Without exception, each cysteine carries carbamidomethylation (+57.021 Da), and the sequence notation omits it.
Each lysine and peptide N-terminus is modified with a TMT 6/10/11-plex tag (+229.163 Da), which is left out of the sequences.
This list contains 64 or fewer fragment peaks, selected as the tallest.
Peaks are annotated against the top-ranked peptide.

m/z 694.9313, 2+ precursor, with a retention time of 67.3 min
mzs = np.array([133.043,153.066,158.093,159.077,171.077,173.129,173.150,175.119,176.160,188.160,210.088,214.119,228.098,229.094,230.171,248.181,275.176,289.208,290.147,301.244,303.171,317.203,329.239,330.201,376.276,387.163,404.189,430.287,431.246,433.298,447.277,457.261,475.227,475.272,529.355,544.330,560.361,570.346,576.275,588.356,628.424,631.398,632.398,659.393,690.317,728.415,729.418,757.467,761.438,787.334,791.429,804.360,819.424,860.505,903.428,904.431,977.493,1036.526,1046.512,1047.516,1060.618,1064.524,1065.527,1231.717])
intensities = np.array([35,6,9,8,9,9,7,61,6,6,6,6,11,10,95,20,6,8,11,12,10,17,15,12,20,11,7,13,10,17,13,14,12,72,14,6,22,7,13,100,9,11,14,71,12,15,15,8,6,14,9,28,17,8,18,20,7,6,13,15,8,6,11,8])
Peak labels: 376.276 y1+ +K; 433.298 y2+ +G; 632.398 y4+ +AQ; 761.438 y5+ +E; 860.505 y6+ +V; 1060.618 y8+ +TV; 329.239 b1+ +V; 430.287 b2+ +T; 529.355 b3+ +V; 628.424 b4+ +V; 757.467 b5+ +E; 544.330 y3-NH3+; 301.244 a1+; 230.171 cleaved tag
Proposed peptide: VTVVEAQGK
Certainty: strong, 90%
Backbone bonds with an ion: 7 of 8
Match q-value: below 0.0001
Protein match: RILP-like protein 1 (Rilpl1, Q9JJC6)
Species: Mus musculus
Stretches of unproven order: A6-Q7

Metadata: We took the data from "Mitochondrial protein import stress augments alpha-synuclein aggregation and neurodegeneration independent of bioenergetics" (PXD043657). Sample organism: Mus musculus. Sample details: material: spinal cord, Triton X-100 insoluble fraction; extract: 0.5% Triton X-100 insoluble fraction. Enzymatic digestion was performed using trypsin. The experiment used Orbitrap Fusion Lumos as its mass spectrometer.